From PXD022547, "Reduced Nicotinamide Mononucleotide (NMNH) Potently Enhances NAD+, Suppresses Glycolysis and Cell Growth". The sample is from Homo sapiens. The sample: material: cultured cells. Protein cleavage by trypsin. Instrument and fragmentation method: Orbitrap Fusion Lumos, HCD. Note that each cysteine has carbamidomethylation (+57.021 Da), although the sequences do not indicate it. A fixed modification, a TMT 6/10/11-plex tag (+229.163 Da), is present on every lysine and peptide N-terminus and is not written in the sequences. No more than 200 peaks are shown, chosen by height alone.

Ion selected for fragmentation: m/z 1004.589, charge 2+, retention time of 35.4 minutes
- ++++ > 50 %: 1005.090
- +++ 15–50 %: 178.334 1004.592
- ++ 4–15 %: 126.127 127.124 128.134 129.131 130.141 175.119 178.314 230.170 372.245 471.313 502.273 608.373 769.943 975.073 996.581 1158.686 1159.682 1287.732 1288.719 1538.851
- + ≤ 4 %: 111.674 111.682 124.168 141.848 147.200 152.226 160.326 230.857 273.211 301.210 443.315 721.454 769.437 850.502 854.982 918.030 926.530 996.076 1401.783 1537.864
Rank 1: AAVHLEGKIEQAQR
Chance of being right: 0.99
Alternatives: none in contention
Modifications: only the fixed ones | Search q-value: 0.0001 | Stretches of unproven order: G7-E10, Q11-Q13
Fragment assignments: 1004.592 (parent++), 372.245 (b2), 128.134 (reporter ion), 127.124 (reporter ion), 471.313 (b3), 126.127 (reporter ion), 608.373 (b4), 230.170 (whole tag), 130.141 (reporter ion), 1158.686 (y8), 1287.732 (y9), 129.131 (reporter ion), 769.943 (y11++ 13C), 1159.682 (y8 13C), 502.273 (y4), 175.119 (y1), 996.076 (parent-NH3++), 721.454 (b5), 1537.864 (y11), 850.502 (b6), 769.437 (y11++), 273.211 (a1), 301.210 (b1), 443.315 (a3)